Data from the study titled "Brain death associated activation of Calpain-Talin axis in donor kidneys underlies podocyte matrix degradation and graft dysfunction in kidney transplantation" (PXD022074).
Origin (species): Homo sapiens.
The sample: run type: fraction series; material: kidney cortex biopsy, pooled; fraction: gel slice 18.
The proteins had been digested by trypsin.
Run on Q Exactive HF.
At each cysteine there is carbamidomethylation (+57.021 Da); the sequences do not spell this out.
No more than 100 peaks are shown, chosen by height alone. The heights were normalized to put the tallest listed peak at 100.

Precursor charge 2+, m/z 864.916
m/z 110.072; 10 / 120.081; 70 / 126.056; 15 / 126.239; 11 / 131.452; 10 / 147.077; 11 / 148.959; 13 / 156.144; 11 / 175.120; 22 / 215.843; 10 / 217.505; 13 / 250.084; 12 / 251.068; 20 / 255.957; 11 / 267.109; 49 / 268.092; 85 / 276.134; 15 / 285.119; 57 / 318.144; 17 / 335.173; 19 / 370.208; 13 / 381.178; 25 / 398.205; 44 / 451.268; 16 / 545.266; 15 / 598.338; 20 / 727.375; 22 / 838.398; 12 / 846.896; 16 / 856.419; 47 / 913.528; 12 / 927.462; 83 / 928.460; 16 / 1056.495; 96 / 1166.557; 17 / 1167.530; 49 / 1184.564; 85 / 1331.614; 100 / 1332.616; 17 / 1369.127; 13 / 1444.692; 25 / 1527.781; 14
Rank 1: (ac)-QNLFQEAEEFLYR (likely, 80%) or another sequence or form (long shot, 20%)
Precursor neutral mass: 1727.817 Da
Marked peaks:
- immonium F, 120.081
- y1, 175.120
- b2-H2O, 267.109
- b2-NH3, 268.092
- int. FQ, 276.134
- b2, 285.119
- a3, 370.208
- b3-NH3, 381.178
- b3, 398.205
- y3, 451.268
- b4, 545.266
- y4, 598.338
- y5, 727.375
- y6-H2O, 838.398
- y6, 856.419
- y7, 927.462
- y7 isotope, 928.460
- y8, 1056.495
- y9-H2O, 1166.557
- y9-NH3, 1167.530
- y9, 1184.564
- y10, 1331.614
- y10 isotope, 1332.616
- y11, 1444.692